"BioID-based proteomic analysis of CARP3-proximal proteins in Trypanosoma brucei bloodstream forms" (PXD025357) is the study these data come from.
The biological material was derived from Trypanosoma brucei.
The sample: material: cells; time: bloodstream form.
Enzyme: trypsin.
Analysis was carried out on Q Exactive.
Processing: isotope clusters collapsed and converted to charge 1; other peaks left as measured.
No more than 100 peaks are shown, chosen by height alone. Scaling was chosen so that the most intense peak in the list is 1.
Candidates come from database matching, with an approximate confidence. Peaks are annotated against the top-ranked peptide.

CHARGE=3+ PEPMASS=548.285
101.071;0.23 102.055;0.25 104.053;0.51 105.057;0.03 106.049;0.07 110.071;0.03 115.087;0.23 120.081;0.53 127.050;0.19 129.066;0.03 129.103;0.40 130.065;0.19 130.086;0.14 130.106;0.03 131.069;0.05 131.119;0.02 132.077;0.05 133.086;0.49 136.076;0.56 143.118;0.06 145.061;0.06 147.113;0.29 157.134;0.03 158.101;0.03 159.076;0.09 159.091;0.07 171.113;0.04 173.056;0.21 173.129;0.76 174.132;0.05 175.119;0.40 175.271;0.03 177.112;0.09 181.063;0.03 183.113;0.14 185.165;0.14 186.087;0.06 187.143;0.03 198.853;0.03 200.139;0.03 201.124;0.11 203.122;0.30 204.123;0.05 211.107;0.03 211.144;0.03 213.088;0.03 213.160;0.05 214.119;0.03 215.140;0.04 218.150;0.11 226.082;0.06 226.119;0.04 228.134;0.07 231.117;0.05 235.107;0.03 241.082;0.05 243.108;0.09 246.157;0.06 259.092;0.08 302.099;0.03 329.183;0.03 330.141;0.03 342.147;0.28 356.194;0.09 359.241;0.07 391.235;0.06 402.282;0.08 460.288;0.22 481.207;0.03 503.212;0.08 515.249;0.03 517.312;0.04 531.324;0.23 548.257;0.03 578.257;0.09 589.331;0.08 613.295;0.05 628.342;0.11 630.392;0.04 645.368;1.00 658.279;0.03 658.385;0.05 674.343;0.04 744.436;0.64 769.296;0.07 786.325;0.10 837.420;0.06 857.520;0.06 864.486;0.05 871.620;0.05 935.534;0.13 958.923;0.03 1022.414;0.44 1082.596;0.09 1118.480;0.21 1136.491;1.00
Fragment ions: y1 +R at 175.119, y2 +A at 246.157, y3 +I at 359.241, y4 +T at 460.288, y5 +A at 531.324, y6 +N at 645.368, y7 +V at 744.436, y8 +I at 857.520, b2 +GD at 173.056, b3 +E at 302.099, b7 at 786.325, y6-NH3 at 628.342, y10-NH3 at 1082.596, b7-NH3 at 769.296, a2 at 145.061, int LNQ at 356.194, imm. Q at 101.071, imm. E at 102.055
Assignment: GDEELNQIVNATIAR (99%)
PTMs: none; Formula: C68H115N21O26; Monoisotopic mass: 1641.8322 Da; Share of listed intensity explained: 29%; Bonds covered: 10 of 14; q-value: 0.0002; Protein: Histone H2A (Tb07.33N13.260, Q582M3); Position in protein: 142-156; Species: Trypanosoma brucei; Precursor neutral mass: 1641.833 Da